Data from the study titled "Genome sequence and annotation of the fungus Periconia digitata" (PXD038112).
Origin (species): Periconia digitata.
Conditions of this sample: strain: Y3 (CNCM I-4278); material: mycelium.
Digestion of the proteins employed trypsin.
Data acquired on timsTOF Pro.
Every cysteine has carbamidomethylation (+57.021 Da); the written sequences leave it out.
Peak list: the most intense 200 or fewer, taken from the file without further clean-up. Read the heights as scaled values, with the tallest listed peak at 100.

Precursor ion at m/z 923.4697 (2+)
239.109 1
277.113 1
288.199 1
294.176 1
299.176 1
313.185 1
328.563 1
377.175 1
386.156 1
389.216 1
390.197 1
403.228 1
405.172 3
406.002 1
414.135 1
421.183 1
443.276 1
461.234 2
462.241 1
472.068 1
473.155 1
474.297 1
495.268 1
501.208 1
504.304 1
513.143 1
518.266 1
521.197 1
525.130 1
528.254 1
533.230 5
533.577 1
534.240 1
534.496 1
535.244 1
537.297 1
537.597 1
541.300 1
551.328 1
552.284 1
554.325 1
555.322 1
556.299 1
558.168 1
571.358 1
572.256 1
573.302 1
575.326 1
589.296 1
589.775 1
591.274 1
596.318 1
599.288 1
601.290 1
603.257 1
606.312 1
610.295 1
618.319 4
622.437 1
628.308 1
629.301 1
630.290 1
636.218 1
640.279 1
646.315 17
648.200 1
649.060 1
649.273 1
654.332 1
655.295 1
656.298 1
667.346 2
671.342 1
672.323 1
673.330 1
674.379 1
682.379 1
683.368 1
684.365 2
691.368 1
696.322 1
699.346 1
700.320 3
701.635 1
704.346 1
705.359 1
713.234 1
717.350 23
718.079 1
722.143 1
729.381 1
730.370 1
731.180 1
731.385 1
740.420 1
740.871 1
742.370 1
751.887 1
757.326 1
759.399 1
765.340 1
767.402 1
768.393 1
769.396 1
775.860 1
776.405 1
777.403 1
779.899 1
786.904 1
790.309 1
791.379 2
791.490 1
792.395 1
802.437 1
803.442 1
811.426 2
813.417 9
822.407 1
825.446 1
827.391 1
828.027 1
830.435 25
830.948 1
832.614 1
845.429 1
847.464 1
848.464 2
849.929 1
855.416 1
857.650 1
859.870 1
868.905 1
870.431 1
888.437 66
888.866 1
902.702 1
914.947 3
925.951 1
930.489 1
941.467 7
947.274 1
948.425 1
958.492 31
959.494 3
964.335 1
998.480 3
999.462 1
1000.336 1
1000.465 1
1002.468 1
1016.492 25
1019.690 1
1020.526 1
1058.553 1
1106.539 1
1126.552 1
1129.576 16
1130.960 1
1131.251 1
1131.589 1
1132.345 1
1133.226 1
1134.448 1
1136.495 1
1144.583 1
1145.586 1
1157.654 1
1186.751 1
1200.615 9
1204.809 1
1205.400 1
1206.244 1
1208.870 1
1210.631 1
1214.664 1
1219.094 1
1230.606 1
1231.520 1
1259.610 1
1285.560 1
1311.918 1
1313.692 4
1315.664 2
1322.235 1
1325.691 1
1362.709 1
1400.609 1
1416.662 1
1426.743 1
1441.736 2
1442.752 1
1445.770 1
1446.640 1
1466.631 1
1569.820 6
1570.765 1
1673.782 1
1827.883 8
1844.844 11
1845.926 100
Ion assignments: y_2+ +LR (288.199) | y_3+ +D (403.228) | y_6+ +SDV (704.346) | y_7+ +S (791.379) | y_8+ +P (888.437) | y_9+ +Q (1016.492) | y_10+ +L (1129.576) | y_11+ +A (1200.615) | y_12+ +L (1313.692) | y_13+ +Q (1441.736) | y_14+ +Q (1569.820) | y_15++ +E (849.929) | b_2+ +FE (277.113) | b_3+ +Q (405.172) | b_4+ +Q (533.230) | b_5+ +L (646.315) | b_6+ +A (717.350) | b_7+ +L (830.435) | b_8+ +Q (958.492) | y_8-H2O+ (870.431) | y_9-H2O+ (998.480) | y_9-NH3+ (999.462) | y_14-H2O++ (776.405) | b_5-H2O+ (628.308) | b_6-H2O+ (699.346) | b_6-NH3+ (700.320) | b_7-NH3+ (813.417) | b_8-NH3+ (941.467) | a_3+ (377.175) | a_5+ (618.319) | a_7+ (802.437) | prec-NH3++ (914.947) | prec+ (1845.926) | int. QLA (313.185) | b_8+ isotope (959.494) | y_9-NH3+ isotope (1000.465)
Proposed peptides:
1) FEQQLALQPSSDVDLR: 99%
Mods: none
Monoisotopic mass: 1844.9268 Da
Error: -1.1 ppm
Explained intensity: 79%
Backbone bonds with an ion: 12 of 15
Organism: Periconia digitata